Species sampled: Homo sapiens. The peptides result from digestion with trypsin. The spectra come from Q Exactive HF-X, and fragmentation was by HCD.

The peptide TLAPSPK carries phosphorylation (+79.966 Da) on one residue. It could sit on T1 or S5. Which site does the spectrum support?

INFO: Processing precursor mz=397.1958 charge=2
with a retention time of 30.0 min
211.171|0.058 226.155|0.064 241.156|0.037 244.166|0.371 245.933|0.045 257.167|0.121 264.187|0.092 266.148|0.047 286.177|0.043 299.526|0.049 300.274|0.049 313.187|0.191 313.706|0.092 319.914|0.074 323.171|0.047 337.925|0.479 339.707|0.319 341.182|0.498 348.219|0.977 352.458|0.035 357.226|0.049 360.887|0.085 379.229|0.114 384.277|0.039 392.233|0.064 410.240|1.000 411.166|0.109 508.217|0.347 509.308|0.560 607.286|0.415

Putting the modification on S5 matches b3 at 286.177, y3 at 411.166 and y4 at 508.217; putting it on T1 does not. Position of the modification: S5. Written out: TLAPS(ph)PK.

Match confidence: 0.95
Fragment ions: 410.240 is y4-H3PO4, 244.166 is y2, 508.217 is y4, 313.187 is y3-H3PO4, 411.166 is y3, 226.155 is y2-H2O, 286.177 is b3